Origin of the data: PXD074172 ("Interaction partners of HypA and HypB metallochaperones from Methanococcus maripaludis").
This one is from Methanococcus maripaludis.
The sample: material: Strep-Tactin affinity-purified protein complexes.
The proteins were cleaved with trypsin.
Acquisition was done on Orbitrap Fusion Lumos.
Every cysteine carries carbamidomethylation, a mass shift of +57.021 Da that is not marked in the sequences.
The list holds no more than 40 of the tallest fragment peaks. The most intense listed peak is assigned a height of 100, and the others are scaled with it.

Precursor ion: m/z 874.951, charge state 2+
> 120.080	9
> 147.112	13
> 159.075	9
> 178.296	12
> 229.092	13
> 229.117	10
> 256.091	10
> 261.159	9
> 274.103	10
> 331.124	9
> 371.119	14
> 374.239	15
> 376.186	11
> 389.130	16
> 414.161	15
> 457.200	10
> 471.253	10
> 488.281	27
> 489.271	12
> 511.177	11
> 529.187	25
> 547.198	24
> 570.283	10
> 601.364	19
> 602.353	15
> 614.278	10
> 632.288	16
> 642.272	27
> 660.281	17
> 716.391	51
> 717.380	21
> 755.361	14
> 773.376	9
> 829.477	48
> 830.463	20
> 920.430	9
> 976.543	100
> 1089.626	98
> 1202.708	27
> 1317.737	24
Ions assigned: 147.112 -> y1; 374.239 -> y3; 488.281 -> y4; 601.364 -> y5; 716.391 -> y6; 829.477 -> y7; 976.543 -> y8; 1089.626 -> y9; 1202.708 -> y10; 1317.737 -> y11; 159.075 -> b2; 274.103 -> b3; 331.124 -> b4; 547.198 -> b6; 660.281 -> b7; 920.430 -> b9; 471.253 -> y4-NH3; 256.091 -> b3-H2O; 414.161 -> b5-H2O; 529.187 -> b6-H2O; 642.272 -> b7-H2O; 755.361 -> b8-H2O; 632.288 -> a7; 229.092 -> internal NN; 229.117 -> internal DI; 261.159 -> internal LF; 376.186 -> internal FLD; 389.130 -> internal N[Deamidated]GTD; 457.200 -> internal DINN; 489.271 -> internal DILF; 120.080 -> Imm-F
Call: TGN[Deamidated]GTDILFLDINNIK (prob. 0.98)
Mods: deamidation on N3; Formula: C77H125N19O27; Intensity explained: 85%; Measured neutral mass: 1747.887 Da